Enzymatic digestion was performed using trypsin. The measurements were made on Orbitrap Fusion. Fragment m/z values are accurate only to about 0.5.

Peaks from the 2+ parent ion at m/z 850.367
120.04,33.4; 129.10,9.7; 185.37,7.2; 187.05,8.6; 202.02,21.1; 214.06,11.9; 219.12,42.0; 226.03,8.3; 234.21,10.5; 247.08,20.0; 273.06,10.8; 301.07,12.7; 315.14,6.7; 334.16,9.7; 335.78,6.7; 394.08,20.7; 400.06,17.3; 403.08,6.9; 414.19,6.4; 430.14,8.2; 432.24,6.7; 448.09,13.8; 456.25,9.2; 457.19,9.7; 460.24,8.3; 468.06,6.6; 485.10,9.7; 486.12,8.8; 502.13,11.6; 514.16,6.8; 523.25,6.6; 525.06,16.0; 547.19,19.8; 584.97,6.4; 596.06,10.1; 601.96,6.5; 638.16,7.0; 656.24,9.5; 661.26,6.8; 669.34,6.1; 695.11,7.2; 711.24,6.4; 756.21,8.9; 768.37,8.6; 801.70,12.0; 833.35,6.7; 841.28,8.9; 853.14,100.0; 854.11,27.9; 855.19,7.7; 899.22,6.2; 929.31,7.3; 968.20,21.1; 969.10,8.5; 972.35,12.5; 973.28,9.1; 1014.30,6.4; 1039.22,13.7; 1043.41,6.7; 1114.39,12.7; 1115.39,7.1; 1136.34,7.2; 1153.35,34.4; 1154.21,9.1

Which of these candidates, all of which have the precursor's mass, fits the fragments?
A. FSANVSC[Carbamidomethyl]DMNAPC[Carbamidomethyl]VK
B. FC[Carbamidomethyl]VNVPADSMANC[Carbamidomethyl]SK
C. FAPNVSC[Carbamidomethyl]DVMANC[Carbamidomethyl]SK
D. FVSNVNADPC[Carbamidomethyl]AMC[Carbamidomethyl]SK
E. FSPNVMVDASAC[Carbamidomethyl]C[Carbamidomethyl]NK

D (FVSNVNADPC[Carbamidomethyl]AMC[Carbamidomethyl]SK). Matched b and y ions: 1 for A, 3 for B, 4 for C, 15 for D and 0 for E.

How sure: secure
What each peak is: a2 219.12; b2 247.08; b3 334.16; y3 394.08; b4-H2O 430.14; b4 448.09; y8^2 485.10; y4 525.06; b5 547.19; y5 596.06; b6 661.26; y6 756.21; prec-H2O^2 841.28; y7 853.14; y7 13C 854.11; y8 968.20; y8 13C 969.10; y9 1039.22; y10-NH3 1136.34; y10 1153.35; y10 13C 1154.21